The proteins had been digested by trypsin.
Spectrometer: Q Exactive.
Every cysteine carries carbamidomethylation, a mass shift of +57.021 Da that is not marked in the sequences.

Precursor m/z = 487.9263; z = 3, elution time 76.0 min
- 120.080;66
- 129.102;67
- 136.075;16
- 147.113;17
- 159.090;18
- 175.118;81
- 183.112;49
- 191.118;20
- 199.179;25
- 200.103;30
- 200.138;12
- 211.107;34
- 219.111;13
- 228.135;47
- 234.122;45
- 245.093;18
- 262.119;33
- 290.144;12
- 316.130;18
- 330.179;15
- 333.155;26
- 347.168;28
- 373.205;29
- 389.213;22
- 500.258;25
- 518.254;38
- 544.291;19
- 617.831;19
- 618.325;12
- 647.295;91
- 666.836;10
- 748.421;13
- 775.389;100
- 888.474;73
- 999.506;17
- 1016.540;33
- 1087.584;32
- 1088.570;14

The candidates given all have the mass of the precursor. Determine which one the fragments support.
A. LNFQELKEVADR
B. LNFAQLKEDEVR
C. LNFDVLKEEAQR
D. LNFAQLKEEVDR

Answer: D

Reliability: 99%
Peak assignments:
775.389 y6
647.295 y5
175.118 y1
888.474 y7
120.080 imm(F)
228.135 b2
234.122 int(NF-28)
518.254 y4
211.107 b2-17
1016.540 y8
262.119 int(NF)
1087.584 y9
200.103 int(AQ)
347.168 int(FAQ)
333.155 int(NFA)
500.258 y8-17(2+)
389.213 y3
191.118 int(FA-28)
544.291 y9(2+)
617.831 y10(2+)
999.506 y8-17
219.111 int(FA)
290.144 y2
200.138 a2